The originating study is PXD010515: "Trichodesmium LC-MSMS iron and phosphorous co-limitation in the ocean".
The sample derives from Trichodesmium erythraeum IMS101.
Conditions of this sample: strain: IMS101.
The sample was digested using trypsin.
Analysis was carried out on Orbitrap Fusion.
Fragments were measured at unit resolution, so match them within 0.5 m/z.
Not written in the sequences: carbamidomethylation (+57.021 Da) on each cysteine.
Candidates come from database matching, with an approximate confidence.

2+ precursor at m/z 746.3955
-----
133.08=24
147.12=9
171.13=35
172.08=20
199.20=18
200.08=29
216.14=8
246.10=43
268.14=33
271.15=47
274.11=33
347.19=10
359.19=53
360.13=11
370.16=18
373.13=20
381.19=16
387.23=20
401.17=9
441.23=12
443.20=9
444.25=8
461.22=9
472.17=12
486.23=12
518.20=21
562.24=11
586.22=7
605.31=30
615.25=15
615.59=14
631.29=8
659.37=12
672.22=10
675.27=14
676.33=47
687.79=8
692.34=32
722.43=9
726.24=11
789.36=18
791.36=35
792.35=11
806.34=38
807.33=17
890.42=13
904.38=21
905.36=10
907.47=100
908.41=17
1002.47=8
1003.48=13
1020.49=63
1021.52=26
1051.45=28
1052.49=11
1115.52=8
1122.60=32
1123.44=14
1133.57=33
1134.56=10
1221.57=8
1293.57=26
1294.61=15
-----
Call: VVCLLTNSSGNTVK
Reliability: confident, 99%
Modifications: only the fixed ones; Monoisotopic mass: 1490.7763 Da; Error: +0.1 ppm; Share of listed intensity explained: 53%; Bonds covered: 12 of 13; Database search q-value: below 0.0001; Source protein: Glucose-methanol-choline oxidoreductase (Tery_0275, Q119R7); Taxon: Trichodesmium erythraeum; Observed mass: 1490.776 Da
Assigned peaks: 147.12 = y1 | 246.10 = y2 | 347.19 = y3 | 461.22 = y4 | 518.20 = y5 | 605.31 = y6 | 692.34 = y7 | 806.34 = y8 | 907.47 = y9 | 1020.49 = y10 | 1133.57 = y11 | 1293.57 = y12 | 199.20 = b2 | 359.19 = b3 | 472.17 = b4 | 443.20 = y4-H2O | 675.27 = y7-NH3 | 789.36 = y8-NH3 | 890.42 = y9-NH3 | 1002.47 = y10-H2O | 1115.52 = y11-H2O | 171.13 = a2 | 1003.48 = y10-NH3 or a10 | 360.13 = b3 iso1 | 807.33 = y8 iso1 | 908.41 = y9 iso1 | 1021.52 = y10 iso1 | 1134.56 = y11 iso1 | 1294.61 = y12 iso1